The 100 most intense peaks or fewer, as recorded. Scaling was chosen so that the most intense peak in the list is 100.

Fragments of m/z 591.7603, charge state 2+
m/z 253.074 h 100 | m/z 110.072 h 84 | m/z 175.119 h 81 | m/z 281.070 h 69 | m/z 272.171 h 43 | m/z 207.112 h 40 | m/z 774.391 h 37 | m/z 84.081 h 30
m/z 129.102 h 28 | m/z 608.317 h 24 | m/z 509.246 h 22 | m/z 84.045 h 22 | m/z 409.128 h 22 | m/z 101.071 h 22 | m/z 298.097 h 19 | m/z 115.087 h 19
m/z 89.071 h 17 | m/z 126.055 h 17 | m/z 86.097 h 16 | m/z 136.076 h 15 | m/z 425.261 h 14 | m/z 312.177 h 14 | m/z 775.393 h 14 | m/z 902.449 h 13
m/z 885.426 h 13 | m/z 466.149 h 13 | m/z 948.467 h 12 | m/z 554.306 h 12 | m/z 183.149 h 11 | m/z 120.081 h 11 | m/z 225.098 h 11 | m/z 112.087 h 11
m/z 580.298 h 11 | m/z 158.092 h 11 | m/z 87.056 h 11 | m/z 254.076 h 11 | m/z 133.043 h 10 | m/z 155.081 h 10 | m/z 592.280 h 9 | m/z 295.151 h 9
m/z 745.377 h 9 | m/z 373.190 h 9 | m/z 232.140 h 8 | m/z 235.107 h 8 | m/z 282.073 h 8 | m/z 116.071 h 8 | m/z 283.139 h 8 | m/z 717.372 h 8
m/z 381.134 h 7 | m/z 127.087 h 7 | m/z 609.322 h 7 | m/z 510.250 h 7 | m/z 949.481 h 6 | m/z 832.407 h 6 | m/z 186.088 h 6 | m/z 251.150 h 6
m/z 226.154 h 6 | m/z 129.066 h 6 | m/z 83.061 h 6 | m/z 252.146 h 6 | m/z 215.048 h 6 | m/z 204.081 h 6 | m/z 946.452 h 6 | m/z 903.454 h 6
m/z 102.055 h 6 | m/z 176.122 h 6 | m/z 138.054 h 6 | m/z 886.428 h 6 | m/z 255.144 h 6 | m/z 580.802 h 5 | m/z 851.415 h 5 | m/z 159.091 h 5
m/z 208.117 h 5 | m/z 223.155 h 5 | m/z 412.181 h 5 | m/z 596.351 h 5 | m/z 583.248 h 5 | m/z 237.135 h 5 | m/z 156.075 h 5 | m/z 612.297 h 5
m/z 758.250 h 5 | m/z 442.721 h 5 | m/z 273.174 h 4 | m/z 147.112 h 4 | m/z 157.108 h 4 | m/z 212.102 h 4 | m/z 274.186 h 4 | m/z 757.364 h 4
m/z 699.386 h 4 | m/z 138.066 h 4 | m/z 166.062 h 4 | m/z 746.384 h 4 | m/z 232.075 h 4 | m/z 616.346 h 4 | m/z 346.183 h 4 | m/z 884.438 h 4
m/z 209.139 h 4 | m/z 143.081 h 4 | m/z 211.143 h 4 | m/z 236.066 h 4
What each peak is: 175.119 y1 | 312.177 y2 | 425.261 y3 | 554.306 y4 | 717.372 y5 | 774.391 y6 | 902.449 y7 | 281.070 b2 | 409.128 b3 | 466.149 b4 | 758.250 b6 | 157.108 y1-H2O | 158.092 y1-NH3 | 295.151 y2-NH3 | 757.364 y6-NH3 | 884.438 y7-H2O | 885.426 y7-NH3 | 442.721 y7-H2O++ | 253.074 a2 | 381.134 a3 | 583.248 precursor-NH3++ | 186.088 int. QG | 223.155 int. LH-CO | 251.150 int. LH | 84.045 immonium E-H2O | 86.097 immonium L/I | 101.071 immonium Q | 102.055 immonium E | 110.072 immonium H | 112.087 immonium R-NH3 | 136.076 immonium Y | 176.122 y1 M+1 | 254.076 a2 M+1 | 282.073 b2 M+1 | 775.393 y6 M+1 | 886.428 y7-NH3 M+1 | 903.454 y7 M+1
Candidates, best first:
#1 C[Pyro-carbamidomethyl]HQGYELHR - more likely than not

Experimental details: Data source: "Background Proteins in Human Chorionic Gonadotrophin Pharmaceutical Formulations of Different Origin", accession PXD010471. Material from Homo sapiens was analysed. Digestion enzyme: trypsin. Mass spectrometer: Q Exactive. Fragmentation method: HCD.